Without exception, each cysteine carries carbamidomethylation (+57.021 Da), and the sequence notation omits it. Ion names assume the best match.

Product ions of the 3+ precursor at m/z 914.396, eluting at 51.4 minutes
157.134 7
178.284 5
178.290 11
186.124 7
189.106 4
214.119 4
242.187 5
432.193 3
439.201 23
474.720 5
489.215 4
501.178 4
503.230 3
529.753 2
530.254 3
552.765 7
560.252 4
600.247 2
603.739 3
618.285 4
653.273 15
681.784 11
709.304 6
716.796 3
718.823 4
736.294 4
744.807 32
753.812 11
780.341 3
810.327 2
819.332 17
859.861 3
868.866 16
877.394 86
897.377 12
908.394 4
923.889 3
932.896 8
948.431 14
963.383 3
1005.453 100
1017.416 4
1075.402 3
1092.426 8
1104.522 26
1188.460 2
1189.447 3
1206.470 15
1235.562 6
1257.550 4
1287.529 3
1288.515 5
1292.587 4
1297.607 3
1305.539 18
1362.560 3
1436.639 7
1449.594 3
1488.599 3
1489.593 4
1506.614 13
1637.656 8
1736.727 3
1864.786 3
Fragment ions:
ion	m/z
y6	709.304
y7	780.341
y8	877.394
y8++	439.201
y9	948.431
y9++	474.720
y10	1005.453
y10++	503.230
y11	1104.522
y11++	552.765
y12	1235.562
y12++	618.285
y13	1292.587
y15	1436.639
y15++	718.823
b2	214.119
b9	963.383
b10	1092.426
b11	1206.470
b12	1305.539
b13	1362.560
b14	1449.594
b15	1506.614
b16	1637.656
b17	1736.727
b19	1864.786
b10-NH3	1075.402
b11-H2O	1188.460
b11-NH3	1189.447
b12-H2O	1287.529
b12-NH3	1288.515
b15-H2O	1488.599
b15-NH3	1489.593
a2	186.124
precursor-H2O+++	908.394
int(PACGD)	501.178
int(PACGDV)	600.247
Top candidate: NVGSFDNNDENVGSGMVGAPACGDVMK
Reliability: 99%
Other candidates: none found
Modifications: only the fixed ones | Chemical formula: C110H173N33O43S3 | Theoretical neutral mass: 2740.1527 Da | Cleavages seen: 14 of 26 | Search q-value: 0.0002

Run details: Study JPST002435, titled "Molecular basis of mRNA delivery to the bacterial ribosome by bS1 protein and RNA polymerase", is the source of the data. Organism(s): Escherichia coli. Enzyme: trypsin. Spectra were acquired by HCD fragmentation; the instrument was Orbitrap Fusion Lumos.